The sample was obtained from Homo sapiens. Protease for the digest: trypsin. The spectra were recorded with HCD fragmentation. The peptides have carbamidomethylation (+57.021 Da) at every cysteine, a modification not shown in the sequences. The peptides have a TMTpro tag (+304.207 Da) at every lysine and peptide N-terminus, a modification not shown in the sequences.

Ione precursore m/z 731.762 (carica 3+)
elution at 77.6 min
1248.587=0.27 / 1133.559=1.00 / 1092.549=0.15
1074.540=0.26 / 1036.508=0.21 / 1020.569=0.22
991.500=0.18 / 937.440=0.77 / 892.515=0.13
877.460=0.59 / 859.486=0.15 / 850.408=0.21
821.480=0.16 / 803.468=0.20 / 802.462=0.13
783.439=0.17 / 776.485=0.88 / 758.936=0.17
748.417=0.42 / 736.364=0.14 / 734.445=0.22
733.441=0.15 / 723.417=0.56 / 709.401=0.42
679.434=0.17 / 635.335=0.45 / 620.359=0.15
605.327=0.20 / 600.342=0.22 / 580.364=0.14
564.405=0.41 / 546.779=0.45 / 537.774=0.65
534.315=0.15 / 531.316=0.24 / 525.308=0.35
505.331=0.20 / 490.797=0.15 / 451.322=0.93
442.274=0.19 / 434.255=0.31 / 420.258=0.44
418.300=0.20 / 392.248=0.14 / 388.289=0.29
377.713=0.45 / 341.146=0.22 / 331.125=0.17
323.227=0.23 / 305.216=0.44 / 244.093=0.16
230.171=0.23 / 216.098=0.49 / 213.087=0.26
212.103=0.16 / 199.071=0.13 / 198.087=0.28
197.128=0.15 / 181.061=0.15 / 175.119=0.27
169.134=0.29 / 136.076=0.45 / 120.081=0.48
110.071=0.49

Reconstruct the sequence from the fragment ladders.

The neutral mass calculated from the precursor m/z 731.762 and charge 3+ is 2192.264 Da.

Reading the y ions from the C-terminus, with water plus a proton (19.018) as the start:
y1 451.322: +432.304 = K(+304.21)
y2 564.405: +113.083 = L/I
y3 679.434: +115.029 = D
y4 776.485: +97.051 = P
Gap from the last y ion to MH+: 1416.79 = a stretch of undetermined residues

b series read N-terminus first; origin at a proton (1.007):
b1 392.248: +391.241 = S with the terminal +304.21
b3 635.335: +243.087 = tentatively D + Q, or E + N, or G + W, order unknown
b4 748.417: +113.082 = L/I
b5 877.460: +129.043 = E
b6 991.500: +114.040 = N
b7 1092.549: +101.049 = T

Given the precursor mass, the b ion at 1092.549 and the y ion at 776.485 break bonds that are 325.24 apart: a stretch of undetermined residues

Reading, N- to C-terminus: S[243.087]LENT[325.24]PDLK (unresolved stretches are given as masses). Any L could be I.

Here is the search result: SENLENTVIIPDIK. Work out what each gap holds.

Gap 243.087 -> EN (243.086)
Gap 325.24 -> VII (325.237)
Calculated mass 2192.255 Da; observed 2192.264 Da.

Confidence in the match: firm, 99%
What each peak is: y1 at 451.322 | y2 at 564.405 | y3 at 679.434 | y4 at 776.485 | b1 at 392.248 | b3 at 635.335 | b4 at 748.417 | b5 at 877.460 | b6 at 991.500 | b7 at 1092.549 | y13-18^2+ at 892.515 | b7-18 at 1074.540 | cleaved tag at 305.216